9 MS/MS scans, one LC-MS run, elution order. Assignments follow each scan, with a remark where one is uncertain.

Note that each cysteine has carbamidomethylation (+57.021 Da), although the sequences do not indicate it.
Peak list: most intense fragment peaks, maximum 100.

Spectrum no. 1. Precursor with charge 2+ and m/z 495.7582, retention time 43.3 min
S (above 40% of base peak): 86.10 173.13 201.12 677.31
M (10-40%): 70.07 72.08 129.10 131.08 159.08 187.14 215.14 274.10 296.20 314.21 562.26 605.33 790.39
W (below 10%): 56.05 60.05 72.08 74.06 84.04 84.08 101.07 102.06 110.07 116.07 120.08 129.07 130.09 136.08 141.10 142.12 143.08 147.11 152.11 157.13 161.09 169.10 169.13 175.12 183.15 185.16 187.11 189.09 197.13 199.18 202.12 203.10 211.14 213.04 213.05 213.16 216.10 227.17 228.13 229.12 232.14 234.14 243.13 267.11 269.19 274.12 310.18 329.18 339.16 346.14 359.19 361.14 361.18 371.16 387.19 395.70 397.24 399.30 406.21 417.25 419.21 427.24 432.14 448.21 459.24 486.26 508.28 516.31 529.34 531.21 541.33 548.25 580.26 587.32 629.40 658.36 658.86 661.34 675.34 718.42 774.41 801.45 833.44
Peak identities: no ion series assigned
Match: no confident match
Measured neutral mass: 989.502 Da

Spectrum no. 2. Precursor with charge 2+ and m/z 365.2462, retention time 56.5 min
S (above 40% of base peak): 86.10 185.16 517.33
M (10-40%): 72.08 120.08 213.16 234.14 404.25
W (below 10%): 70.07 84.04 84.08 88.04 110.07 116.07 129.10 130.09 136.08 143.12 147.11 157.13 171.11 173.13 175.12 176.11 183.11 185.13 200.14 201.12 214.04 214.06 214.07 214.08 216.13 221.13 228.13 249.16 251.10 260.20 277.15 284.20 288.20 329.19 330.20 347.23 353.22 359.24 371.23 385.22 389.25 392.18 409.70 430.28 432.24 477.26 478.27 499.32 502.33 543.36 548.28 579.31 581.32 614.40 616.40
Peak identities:
147.11 → y1 +K
234.14 → y2 +S
347.23 → y3 +L
404.25 → y4 +G
517.33 → y5 +L
616.40 → y6 +V
213.16 → b2 +LV
129.10 → y1-H2O
130.09 → y1-NH3
216.13 → y2-H2O
499.32 → y5-H2O
185.16 → a2
143.12 → int. LG-CO
171.11 → int. LG
173.13 → int. LS-CO
183.11 → int. LS-H2O
201.12 → int. LS
284.20 → int. LGL
371.23 → int. LGLS
72.08 → imm(V)
84.08 → imm(K-NH3)
86.10 → imm(L/I)
Match: LVLGLSK (0.95)
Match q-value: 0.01
Protein match: GTP cyclohydrolase 1 (CNAG_04010, J9VP96)
Measured neutral mass: 728.478 Da
Residues the ladder does not order: none

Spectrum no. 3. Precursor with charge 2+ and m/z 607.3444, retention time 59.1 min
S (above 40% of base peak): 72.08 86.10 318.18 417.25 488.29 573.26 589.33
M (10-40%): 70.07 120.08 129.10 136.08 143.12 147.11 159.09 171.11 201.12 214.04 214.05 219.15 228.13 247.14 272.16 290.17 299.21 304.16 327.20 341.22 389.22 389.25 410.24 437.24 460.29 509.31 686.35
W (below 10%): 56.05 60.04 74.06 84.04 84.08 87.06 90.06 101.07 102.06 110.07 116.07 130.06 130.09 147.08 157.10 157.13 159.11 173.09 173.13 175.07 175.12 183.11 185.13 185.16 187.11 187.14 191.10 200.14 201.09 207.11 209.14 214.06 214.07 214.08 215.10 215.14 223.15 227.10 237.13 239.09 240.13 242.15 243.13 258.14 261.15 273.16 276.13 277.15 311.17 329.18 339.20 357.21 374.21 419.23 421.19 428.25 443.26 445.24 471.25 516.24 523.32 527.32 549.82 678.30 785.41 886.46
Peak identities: no ion series assigned
Match: no peptide assigned
Measured neutral mass: 1212.674 Da

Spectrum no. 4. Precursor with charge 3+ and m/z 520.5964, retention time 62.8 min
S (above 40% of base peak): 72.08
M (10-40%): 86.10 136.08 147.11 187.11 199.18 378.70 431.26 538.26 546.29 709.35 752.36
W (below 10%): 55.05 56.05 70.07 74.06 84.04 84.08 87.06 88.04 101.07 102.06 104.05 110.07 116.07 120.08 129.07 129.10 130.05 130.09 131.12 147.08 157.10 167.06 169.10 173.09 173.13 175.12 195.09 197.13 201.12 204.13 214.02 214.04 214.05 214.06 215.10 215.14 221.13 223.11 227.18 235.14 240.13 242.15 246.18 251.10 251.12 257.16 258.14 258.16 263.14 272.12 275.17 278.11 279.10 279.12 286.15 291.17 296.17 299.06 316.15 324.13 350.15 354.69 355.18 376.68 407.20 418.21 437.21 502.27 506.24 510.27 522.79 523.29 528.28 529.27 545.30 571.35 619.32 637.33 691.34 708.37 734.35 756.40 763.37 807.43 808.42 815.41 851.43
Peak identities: no ion series assigned
Match: no reliable match
Measured neutral mass: 1558.767 Da

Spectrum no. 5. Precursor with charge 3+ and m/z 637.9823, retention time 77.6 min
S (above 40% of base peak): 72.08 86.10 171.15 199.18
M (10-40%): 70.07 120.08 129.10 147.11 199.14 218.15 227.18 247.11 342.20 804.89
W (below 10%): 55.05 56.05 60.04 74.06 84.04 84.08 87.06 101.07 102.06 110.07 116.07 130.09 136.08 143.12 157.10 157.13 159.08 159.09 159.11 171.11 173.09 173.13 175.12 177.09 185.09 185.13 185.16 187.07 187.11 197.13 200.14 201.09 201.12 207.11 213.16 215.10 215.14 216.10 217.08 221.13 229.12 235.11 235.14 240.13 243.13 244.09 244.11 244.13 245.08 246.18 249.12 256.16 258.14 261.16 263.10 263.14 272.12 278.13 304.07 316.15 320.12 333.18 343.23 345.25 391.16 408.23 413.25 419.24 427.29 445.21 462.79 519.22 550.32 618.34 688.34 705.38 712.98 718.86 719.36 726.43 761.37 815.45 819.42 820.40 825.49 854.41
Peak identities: no ion series assigned
Match: unassigned
Measured neutral mass: 1910.925 Da

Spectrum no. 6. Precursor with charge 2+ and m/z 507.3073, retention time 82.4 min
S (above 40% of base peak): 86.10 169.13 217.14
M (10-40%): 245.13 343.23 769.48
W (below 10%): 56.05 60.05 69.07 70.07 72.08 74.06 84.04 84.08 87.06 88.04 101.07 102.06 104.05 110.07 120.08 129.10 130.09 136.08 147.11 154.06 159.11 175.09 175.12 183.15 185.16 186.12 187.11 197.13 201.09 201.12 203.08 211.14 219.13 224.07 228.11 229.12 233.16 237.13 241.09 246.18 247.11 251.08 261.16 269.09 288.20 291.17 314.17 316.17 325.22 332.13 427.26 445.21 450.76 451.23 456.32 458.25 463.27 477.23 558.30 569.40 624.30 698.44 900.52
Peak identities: no ion series assigned
Match: not identified
Measured neutral mass: 1012.600 Da

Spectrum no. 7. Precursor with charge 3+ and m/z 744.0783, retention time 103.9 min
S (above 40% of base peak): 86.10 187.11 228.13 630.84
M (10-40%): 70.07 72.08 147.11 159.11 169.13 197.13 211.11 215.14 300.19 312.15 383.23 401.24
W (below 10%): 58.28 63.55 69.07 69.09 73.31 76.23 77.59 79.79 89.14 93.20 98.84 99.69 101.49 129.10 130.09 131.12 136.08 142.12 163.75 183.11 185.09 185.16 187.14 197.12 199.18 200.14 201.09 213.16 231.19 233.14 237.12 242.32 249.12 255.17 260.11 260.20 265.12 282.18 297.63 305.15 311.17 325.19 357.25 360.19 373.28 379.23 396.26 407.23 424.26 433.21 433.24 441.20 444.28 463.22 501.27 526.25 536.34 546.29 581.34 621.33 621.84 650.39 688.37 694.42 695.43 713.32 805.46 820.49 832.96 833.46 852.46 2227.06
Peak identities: no ion series assigned
Match: unassigned
Measured neutral mass: 2229.213 Da
Part of the spectrum fits: SVITYGPSSSISLEIIHSPLK, charge 3, m/z 743.41; its peaks: y1 147.11, b2 187.11, y2 260.20, b3 300.19, y3 357.25, b4 401.24, y4 444.28, y5 581.34, y6 694.42

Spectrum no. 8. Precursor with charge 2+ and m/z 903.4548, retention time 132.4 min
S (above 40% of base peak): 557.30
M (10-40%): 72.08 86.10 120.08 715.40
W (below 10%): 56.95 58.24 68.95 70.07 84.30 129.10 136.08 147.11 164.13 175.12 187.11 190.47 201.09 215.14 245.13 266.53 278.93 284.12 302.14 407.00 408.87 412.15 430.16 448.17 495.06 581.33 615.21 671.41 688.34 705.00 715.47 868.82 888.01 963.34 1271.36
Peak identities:
175.12 → y1 +R
557.30 → y5
688.34 → y6 +M
448.17 → b5
430.16 → b5-H2O
245.13 → int. PF
70.07 → imm(P)
86.10 → imm(L/I)
120.08 → imm(F)
Match: SGTSDPFLSLLMPPSTR (0.55); or something unlisted (0.45)
Measured neutral mass: 1804.895 Da

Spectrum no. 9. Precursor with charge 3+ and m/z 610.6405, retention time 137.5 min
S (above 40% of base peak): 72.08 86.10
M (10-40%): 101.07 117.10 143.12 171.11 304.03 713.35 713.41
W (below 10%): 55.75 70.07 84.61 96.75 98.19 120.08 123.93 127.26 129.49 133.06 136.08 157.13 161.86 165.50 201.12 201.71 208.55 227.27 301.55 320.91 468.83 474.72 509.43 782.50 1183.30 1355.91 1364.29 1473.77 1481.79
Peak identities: no ion series assigned
Match: no reliable match
Measured neutral mass: 1828.900 Da

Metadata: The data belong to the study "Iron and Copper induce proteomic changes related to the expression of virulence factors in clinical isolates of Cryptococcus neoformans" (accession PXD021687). The sample originates from Cryptococcus neoformans VNI. Conditions of this sample: strain: clinical isolate 2807 (VNI); material: cytoplasmic protein extract of yeast cells; medium: minimal medium. Digestion of the proteins employed trypsin. Spectra were acquired on Q Exactive HF.